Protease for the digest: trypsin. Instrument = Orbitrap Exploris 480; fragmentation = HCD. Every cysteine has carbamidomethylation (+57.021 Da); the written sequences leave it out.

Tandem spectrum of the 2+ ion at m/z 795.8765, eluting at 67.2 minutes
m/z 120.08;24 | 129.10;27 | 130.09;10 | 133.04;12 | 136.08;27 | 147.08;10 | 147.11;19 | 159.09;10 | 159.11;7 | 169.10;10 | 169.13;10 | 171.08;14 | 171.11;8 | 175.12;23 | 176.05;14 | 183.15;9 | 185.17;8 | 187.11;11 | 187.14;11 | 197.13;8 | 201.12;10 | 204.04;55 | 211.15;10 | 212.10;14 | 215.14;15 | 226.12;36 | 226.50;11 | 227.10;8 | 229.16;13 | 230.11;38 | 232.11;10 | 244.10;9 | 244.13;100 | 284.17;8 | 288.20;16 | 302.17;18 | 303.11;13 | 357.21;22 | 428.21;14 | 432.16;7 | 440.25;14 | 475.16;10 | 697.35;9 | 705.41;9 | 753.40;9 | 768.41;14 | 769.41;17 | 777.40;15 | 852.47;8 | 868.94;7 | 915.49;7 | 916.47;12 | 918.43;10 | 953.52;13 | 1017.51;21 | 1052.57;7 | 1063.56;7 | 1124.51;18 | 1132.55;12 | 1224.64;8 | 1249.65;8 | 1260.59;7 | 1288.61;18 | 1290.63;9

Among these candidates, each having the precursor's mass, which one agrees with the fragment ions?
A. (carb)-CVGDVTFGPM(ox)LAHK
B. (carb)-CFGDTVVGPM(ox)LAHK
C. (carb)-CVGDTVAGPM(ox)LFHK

A

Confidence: 0.90
Assignments:
147.11 → y1+ +K
284.17 → y2+ +H
769.41 → y7+
916.47 → y8+ +F
1017.51 → y9+ +T
1288.61 → y12+ +GDV
204.04 → b1+ +(carb)-C
303.11 → b2+ +V
475.16 → b4+ +GD
129.10 → y1-H2O+
130.09 → y1-NH3+
852.47 → y8-CH4SO+
953.52 → y9-CH4SO+
1224.64 → y12-CH4SO+
176.05 → a1+
120.08 → imm(F)
133.04 → imm(C(cam))